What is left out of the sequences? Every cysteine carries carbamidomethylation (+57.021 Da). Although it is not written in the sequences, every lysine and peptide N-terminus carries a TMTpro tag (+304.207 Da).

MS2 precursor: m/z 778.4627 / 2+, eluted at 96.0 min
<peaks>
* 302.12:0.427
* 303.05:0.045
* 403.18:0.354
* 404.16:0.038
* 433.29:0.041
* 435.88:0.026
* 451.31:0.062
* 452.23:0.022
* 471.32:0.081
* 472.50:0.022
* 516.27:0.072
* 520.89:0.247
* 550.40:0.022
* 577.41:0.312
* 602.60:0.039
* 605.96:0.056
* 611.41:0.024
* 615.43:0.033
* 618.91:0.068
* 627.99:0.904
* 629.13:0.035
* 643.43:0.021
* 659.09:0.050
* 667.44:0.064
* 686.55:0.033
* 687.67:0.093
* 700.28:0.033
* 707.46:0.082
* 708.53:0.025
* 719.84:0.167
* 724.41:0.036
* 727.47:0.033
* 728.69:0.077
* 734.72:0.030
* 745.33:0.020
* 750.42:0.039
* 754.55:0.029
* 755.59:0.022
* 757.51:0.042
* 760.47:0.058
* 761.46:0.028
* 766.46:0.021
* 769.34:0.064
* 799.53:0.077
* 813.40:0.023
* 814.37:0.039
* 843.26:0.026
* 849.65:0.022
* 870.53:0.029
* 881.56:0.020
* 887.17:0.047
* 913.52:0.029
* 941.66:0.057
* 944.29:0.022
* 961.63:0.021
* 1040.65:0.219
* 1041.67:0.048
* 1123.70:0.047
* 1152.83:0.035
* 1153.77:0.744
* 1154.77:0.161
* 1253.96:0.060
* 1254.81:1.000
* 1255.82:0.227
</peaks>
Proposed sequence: QPIGVAAVITPW
Estimated confidence: 99%
Mods: only the fixed ones
Elemental formula: C68[13C]7H119N15[15N]2O18
Precursor mass error: +0.9 ppm
Explained intensity: 53%
Protein match: Succinate-semialdehyde dehydrogenase, mitochondrial (ALDH5A1, P51649)
Protein's organism: Homo sapiens
Peptide ends: one end was not made by the enzyme
Peak annotations: 302.12 y2; 403.18 y3; 404.16 y3 13C; 433.29 b1; 516.27 y4; 643.43 b3; 686.55 y6; 757.51 y7; 799.53 b5; 870.53 b6; 913.52 y9; 941.66 b7; 1040.65 b8; 1041.67 b8 13C; 1123.70 y11; 1153.77 b9; 1154.77 b9 13C; 1254.81 b10; 1255.82 b10 13C

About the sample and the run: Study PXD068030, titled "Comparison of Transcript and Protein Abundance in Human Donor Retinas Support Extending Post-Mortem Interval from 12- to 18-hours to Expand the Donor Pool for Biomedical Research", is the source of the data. The sample material stems from Homo sapiens. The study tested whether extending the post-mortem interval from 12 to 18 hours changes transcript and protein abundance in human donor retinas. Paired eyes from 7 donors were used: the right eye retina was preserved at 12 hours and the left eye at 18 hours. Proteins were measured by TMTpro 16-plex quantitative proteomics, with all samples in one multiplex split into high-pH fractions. The sample: material: retina (macular punch inferior to fovea); mixed in multiplex: post-mortem interval 12 h and 18 h, 7 donors; fraction: high pH fraction 29% acetonitrile. Proteins were cut into peptides with trypsin. The spectra come from Orbitrap Eclipse, and fragmentation was by CID. Fragments were measured at unit resolution, so match them within 0.5 m/z.